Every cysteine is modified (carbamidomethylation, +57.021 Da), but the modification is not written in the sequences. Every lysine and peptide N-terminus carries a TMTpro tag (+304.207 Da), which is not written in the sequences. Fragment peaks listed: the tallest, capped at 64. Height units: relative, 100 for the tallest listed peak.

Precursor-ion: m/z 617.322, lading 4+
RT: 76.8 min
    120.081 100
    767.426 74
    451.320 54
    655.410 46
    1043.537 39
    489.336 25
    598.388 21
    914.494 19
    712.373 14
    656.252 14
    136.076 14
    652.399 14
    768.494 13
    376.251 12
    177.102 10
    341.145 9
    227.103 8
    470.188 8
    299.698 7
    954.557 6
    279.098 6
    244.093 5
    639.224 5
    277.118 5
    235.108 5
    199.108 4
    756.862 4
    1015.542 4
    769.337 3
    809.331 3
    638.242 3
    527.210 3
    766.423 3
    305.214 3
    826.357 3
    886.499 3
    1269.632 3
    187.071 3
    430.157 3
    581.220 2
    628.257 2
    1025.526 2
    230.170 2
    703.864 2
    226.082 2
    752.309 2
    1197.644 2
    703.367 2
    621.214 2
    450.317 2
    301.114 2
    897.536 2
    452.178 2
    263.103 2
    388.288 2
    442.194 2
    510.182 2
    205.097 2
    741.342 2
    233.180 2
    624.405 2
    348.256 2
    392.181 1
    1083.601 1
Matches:
1. ALYDFEPENEGELGFK (confidence 99%)
Formula: C101[13C]14H170N20[15N]4O35
Monoisotopic mass: 2465.2612 Da
Explained intensity: 92%
Bond coverage: 14 of 15
Protein's organism: Mus musculus
Neutral mass: 2465.259 Da
Residues the ladder does not order: P7-E8
Annotated peaks:
* 120.081 = imm F
* 767.426 = b4
* 451.320 = y1
* 655.410 = y3
* 1043.537 = b6
* 489.336 = b2
* 598.388 = y2
* 914.494 = b5
* 712.373 = y10 2+
* 656.252 = PENEGE internal
* 136.076 = imm Y
* 652.399 = b3
* 768.494 = y4
* 376.251 = b1
* 177.102 = GF-CO internal
* 341.145 = PEN internal
* 227.103 = EP internal
* 470.188 = EPEN internal
* 299.698 = y2 2+
* 954.557 = y6
* 279.098 = YD internal
* 244.093 = EN internal
* 277.118 = FE internal
* 235.108 = DF-CO internal
* 199.108 = EP-CO internal
* 1015.542 = a6
* 527.210 = PENEG internal
* 305.214 = cleaved tag
* 886.499 = a5
* 1269.632 = b8
* 187.071 = EG internal
* 430.157 = ENEG internal
* 1025.526 = b6-H2O
* 703.864 = y10-NH3 2+
* 226.082 = EN-H2O internal
* 1197.644 = y8
* 703.367 = y10-H2O 2+
* 301.114 = NEG internal
* 897.536 = y5
* 263.103 = DF internal
* 205.097 = GF internal
* 624.405 = a3
* 348.256 = a1
* 392.181 = LYD internal
* 1083.601 = y7

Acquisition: The origin of the sample is Mus musculus. Sample conditions: extract: streptavidin-enriched biotinylated proteins; fraction: fraction 4. Enzyme: trypsin. Fragmentation type: HCD.